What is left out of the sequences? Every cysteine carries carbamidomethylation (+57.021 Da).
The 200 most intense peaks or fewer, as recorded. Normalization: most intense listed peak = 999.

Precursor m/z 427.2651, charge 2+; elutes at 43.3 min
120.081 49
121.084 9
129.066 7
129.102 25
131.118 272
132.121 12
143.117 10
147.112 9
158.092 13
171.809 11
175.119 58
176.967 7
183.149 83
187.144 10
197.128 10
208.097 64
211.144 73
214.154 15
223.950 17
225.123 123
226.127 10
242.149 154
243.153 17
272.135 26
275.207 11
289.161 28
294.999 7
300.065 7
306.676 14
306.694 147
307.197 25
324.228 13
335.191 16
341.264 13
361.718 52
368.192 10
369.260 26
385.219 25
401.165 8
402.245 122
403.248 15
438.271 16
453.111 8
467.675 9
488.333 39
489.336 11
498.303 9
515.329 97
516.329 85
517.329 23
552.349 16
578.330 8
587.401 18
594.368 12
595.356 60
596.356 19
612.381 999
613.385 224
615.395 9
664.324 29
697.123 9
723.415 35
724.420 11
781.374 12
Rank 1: LQPLLNR, firm
Modified residues: none | Calculated monoisotopic mass: 852.5181 Da | Mass error: -2.9 ppm | Bond coverage: 5 of 6 | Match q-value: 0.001 | Observed mass: 852.516 Da | Stretches of unproven order: L1-Q2
Fragment assignments: 158.092: y1-NH3+, 175.119: y1+, 183.149: internal PL-CO, 211.144: internal PL, 214.154: a2+, 225.123: b2-NH3+, 226.127: b2-NH3+ 13C, 242.149: b2+, 243.153: b2+ 13C, 272.135: y2-NH3+, 289.161: y2+, 306.694: y5++, 307.197: y5++ 13C, 324.228: internal PLL, 385.219: y3-NH3+, 402.245: y3+, 403.248: y3+ 13C, 438.271: internal PLLN, 498.303: y4-NH3+, 515.329: y4+, 595.356: y5-NH3+, 596.356: y5-NH3+ 13C, 612.381: y5+, 613.385: y5+ 13C, 723.415: y6-NH3+, 724.420: y6-NH3+ 13C

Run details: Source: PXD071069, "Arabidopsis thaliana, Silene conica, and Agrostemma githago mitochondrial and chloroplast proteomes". The proteins were cleaved with trypsin. How were the spectra acquired? On Q Exactive HF, using HCD.